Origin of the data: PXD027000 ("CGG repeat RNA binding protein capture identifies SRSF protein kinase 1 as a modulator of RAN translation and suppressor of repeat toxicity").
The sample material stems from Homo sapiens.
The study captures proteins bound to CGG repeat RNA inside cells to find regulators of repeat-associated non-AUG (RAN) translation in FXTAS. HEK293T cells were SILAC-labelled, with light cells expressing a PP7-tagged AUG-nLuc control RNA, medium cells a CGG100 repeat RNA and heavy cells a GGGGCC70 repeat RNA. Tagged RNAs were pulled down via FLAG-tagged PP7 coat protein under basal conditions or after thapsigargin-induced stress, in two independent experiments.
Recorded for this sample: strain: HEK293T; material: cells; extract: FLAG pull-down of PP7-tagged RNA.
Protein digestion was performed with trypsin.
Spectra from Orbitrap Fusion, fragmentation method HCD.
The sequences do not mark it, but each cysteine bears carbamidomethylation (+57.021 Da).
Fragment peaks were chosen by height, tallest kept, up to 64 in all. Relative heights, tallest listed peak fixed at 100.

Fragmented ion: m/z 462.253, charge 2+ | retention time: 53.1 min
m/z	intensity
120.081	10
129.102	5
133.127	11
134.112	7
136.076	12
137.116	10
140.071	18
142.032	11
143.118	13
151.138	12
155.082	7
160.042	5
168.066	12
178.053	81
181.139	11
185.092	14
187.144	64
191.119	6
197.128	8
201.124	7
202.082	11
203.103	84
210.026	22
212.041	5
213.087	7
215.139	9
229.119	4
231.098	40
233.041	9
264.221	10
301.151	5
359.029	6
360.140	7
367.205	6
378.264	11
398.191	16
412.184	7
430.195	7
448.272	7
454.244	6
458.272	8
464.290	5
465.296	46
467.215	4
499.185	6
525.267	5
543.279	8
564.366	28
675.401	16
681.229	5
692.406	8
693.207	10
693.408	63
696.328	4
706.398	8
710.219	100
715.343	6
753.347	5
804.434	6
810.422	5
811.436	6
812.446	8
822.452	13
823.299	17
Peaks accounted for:
  133.127 y1-H2O
  134.112 y1-NH3
  151.138 y1
  203.103 a2
  213.087 b2-H2O
  231.098 b2
  264.221 y2
  301.151 VSN internal
  360.140 b3
  378.264 y3
  430.195 EVSN internal
  448.272 y4-NH3
  465.296 y4
  564.366 y5
  675.401 y6-H2O
  693.408 y6
  804.434 y7-H2O
  822.452 y7
Top hit: TEEVSNLK(+4.03), 99%
Share of listed intensity explained: 38%; Protein: La-related protein 1 (LARP1, Q6PKG0); Organism: Homo sapiens; Neutral mass: 922.491 Da; Order not shown by the fragments: none